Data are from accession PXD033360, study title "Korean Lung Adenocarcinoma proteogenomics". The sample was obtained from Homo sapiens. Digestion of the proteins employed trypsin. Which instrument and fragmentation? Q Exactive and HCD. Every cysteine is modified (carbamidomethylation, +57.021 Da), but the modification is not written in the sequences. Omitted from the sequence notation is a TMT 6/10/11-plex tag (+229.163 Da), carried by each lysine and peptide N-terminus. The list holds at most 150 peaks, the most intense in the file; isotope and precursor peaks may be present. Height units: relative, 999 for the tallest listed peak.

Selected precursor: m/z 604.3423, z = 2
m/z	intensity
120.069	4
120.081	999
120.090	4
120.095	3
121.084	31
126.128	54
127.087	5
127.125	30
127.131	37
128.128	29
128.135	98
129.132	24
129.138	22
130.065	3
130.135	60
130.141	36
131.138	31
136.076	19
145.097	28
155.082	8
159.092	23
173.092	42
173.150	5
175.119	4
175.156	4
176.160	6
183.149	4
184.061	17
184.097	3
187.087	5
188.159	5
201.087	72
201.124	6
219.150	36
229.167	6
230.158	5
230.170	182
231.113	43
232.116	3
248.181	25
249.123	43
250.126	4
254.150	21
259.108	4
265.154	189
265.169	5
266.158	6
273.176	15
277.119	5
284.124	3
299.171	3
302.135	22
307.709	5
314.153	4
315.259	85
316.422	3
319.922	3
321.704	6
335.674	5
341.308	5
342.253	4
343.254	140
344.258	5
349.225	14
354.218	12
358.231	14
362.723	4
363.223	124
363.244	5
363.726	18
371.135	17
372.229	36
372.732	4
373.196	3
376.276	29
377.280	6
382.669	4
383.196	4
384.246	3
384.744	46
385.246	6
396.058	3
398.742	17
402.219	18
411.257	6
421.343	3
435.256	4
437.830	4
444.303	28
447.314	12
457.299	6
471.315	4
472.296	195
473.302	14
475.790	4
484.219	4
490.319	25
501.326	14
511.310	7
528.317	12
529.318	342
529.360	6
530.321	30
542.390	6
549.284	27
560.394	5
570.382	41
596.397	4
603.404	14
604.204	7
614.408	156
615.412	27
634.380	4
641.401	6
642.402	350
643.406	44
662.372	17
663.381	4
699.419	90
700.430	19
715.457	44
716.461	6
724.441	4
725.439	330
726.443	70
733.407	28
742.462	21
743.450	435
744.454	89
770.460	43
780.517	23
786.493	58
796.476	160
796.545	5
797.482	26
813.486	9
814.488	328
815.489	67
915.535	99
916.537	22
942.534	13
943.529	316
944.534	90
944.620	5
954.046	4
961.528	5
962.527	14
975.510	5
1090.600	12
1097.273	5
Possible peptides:
#1 IEGLTAEFV (prob. 99%)
Mods: only the fixed ones; Chemical formula: C53[13C]4H91N10[15N]O17; Monoisotopic mass: 1206.6699 Da; Mass error: +0.1 ppm; Bonds covered: 8 of 8; Taxon: Homo sapiens; Neutral mass: 1206.670 Da; Cleavage: one end was not made by the enzyme; Order not shown by the fragments: none
Fragment annotation: 265.154 y2, 343.254 b1, 472.296 b2, 529.318 b3, 642.402 b4, 743.450 b5, 814.488 b6, 943.529 b7, 1090.600 b8, 511.310 b3-H2O, 725.439 b5-H2O, 796.476 b6-H2O, 315.259 a1, 444.303 a2, 501.326 a3, 614.408 a4, 715.457 a5, 786.493 a6, 915.535 a7, 145.097 int TA-CO, 155.082 int TA-H2O, 173.092 int TA, 201.087 int AE, 249.123 int EF-CO, 259.108 int EF-H2O, 277.119 int EF, 284.124 int TAE-H2O, 302.135 int TAE, 120.081 immonium F, 230.170 intact tag, 126.128 reporter ion, 127.125 reporter ion, 127.131 reporter ion, 128.128 reporter ion, 128.135 reporter ion, 129.132 reporter ion, 129.138 reporter ion, 130.135 reporter ion, 130.141 reporter ion, 131.138 reporter ion, 121.084 immonium F+i, 250.126 int EF-CO+i, 266.158 y2+i, 344.258 b1+i, 473.302 b2+i, 530.321 b3+i, 615.412 a4+i, 643.406 b4+i, 716.461 a5+i, 726.443 b5-H2O+i, 744.454 b5+i, 797.482 b6-H2O+i, 815.489 b6+i, 916.537 a7+i, 944.534 b7+i